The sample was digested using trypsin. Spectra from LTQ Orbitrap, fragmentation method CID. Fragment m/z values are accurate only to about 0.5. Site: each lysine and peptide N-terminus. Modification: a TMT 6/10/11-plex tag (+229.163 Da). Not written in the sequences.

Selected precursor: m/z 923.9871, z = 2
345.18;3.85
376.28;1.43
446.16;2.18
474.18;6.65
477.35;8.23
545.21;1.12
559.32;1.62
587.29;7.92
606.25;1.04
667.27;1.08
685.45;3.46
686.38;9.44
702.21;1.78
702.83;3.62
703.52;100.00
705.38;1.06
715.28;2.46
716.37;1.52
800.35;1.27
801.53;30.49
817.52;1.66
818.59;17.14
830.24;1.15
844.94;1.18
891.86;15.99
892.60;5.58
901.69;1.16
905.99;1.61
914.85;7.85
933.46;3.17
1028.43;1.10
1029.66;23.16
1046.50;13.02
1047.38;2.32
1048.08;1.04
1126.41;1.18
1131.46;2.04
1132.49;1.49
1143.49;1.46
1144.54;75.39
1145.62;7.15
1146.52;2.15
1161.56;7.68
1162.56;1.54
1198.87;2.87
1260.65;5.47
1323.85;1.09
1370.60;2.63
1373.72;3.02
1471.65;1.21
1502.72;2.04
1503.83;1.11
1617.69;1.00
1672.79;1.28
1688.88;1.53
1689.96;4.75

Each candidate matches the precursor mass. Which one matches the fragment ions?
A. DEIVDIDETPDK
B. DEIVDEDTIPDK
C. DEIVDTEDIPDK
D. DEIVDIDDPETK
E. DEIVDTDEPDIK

Final answer: D, DEIVDIDDPETK.

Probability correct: 99%
Fragment assignments:
b1+: 345.18
y1+: 376.28
a2+: 446.16
b2+: 474.18
y2+: 477.35
a3+: 559.32
b3+: 587.29
y4-H2O+: 685.45
b4+: 686.38
y4+: 703.52
b5+: 801.53
y5+: 818.59
prec-H2O++: 914.85
y6+: 933.46
b7+: 1029.66
y7+: 1046.50
y7+ M+1: 1047.38
b8+: 1144.54
b8+ M+1: 1145.62
y8+: 1161.56
y8+ M+1: 1162.56
y9+: 1260.65
b10+: 1370.60
y10+: 1373.72
b11+: 1471.65
y11+: 1502.72
y11+ M+1: 1503.83